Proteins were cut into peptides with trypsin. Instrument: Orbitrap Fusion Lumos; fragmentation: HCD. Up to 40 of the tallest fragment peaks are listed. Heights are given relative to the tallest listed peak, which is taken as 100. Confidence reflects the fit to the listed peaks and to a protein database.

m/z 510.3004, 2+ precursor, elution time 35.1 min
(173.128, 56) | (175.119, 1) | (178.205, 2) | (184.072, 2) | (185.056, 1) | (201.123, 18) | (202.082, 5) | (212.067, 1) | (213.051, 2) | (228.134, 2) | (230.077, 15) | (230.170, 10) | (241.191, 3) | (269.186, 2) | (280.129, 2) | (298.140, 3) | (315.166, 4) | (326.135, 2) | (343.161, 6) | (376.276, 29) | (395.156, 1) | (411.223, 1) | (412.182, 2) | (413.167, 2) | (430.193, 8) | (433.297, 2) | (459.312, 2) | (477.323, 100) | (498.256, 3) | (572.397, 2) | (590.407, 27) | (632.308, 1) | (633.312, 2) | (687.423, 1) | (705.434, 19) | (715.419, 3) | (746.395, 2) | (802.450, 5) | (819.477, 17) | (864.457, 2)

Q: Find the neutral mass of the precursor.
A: 1018.586 Da, calculated as (m/z − 1.00728) × 2.

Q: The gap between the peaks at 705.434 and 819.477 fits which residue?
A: gap=114.043; residue=asparagine (N); residue mass=114.043

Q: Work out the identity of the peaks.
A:
* 173.128 = a2
* 201.123 = b2
* 202.082 = internal ND-CO
* 228.134 = internal LN
* 230.077 = internal ND
* 230.170 = cleaved tag
* 298.140 = b3-NH3
* 315.166 = b3
* 343.161 = internal LND
* 376.276 = y1
* 412.182 = b4-H2O
* 413.167 = b4-NH3
* 430.193 = b4
* 459.312 = y2-H2O
* 477.323 = y2
* 572.397 = y3-H2O
* 590.407 = y3
* 687.423 = y4-H2O
* 705.434 = y4
* 802.450 = y5-NH3
* 819.477 = y5

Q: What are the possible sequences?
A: {"SLNDITK(tmt)": "99%"}

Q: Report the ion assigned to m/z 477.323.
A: What appears at m/z 477.323 is y2, namely the last 2 residues (TK), charge 1+.